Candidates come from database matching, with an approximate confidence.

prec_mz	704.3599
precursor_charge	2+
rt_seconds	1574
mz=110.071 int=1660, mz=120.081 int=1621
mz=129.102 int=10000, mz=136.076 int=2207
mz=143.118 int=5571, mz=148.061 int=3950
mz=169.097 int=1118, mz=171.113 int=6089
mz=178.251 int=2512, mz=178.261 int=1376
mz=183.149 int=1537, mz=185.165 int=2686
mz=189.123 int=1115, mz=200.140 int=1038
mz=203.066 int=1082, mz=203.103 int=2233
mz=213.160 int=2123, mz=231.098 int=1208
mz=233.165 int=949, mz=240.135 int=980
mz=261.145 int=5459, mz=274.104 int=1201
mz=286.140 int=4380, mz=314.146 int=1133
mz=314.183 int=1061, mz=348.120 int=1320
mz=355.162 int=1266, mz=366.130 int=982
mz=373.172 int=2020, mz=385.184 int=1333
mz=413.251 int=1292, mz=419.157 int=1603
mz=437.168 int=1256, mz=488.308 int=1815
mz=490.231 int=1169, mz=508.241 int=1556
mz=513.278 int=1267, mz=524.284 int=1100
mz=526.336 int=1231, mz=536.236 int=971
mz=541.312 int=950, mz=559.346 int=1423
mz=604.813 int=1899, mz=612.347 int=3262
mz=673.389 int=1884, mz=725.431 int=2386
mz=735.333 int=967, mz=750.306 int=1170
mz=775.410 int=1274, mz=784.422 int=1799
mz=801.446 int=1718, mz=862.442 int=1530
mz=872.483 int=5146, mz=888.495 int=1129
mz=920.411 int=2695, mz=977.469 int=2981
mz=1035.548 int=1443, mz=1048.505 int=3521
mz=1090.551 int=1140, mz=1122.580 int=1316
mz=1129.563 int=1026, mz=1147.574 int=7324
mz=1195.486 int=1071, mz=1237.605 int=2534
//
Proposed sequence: VADSYAQNAKVIE 0.99
Calculated mass: 1406.7042 Da
Explained intensity: 62%
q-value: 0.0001
Protein's organism: Homo sapiens
Peak assignments: 148.061 is y1, 261.145 is y2, 488.308 is y4, 559.346 is y5, 673.389 is y6, 801.446 is y7, 872.483 is y8, 1035.548 is y9, 1122.580 is y10, 1237.605 is y11, 171.113 is b2, 286.140 is b3, 373.172 is b4, 536.236 is b5, 735.333 is b7, 920.411 is b9, 1048.505 is b10, 1147.574 is b11, 784.422 is y7-NH3, 355.162 is b4-H2O, 1129.563 is b11-H2O, 143.118 is a2, 508.241 is a5, 185.165 is int VI-CO, 200.140 is int AK, 203.066 is int DS, 213.160 is int VI, 274.104 is int ADS, 314.146 is int AQN, 314.183 is int NAK, 348.120 is int DSY-H2O, 366.130 is int DSY, 385.184 is int AQNA, 413.251 is int NAKV, 437.168 is int ADSY, 136.076 is Imm-Y

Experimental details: Sample source (organism): Homo sapiens. The study examines how ACAD10 and ACAD11 metabolize 4-hydroxy fatty acids and how ACAD10 is internally cleaved during maturation. This dataset contains proteomic analysis of HA-tagged ACAD10 pulled down from HepG2 cells, used to map the internal cleavage site of ACAD10 by searching with trypsin or GluC (semi-specific) digestion settings. Recorded for this sample: material: cell lysate affinity pull-down; extract: anti-HA pull-down. Digestion protease: Glu-C. Peptides were fragmented with HCD and the spectra were recorded on Orbitrap Fusion Lumos.